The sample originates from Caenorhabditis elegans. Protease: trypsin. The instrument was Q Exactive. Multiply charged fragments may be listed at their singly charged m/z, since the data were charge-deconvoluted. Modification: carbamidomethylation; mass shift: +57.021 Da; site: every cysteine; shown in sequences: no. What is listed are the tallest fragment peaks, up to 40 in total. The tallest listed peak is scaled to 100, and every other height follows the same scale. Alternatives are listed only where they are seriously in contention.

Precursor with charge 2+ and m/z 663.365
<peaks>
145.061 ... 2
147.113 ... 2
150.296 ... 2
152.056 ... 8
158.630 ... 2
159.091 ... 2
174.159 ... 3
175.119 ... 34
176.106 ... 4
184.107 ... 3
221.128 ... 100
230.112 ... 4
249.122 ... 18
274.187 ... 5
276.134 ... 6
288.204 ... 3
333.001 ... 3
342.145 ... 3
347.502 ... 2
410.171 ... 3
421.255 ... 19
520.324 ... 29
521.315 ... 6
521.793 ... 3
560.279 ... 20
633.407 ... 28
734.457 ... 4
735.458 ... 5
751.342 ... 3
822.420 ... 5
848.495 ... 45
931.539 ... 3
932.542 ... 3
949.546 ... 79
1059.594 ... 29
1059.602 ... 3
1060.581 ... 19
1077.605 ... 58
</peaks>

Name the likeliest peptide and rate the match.
TFQTNTIVFVR
Assignment confidence: firm, 99%

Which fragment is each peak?
175.119 [y1], 221.128 [a2], 230.112 [internal QT], 249.122 [b2], 274.187 [y2], 276.134 [internal FQ], 421.255 [y3], 520.324 [y4], 633.407 [y5], 734.457 [y6], 848.495 [y7], 931.539 [y8-18], 932.542 [y8-18 13C], 949.546 [y8], 1059.594 [y9-18], 1060.581 [y9-17], 1077.605 [y9]

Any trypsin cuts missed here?
None were missed.

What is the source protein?
RNA helicase (ddx-27, Q95XM9), residues 391 to 401.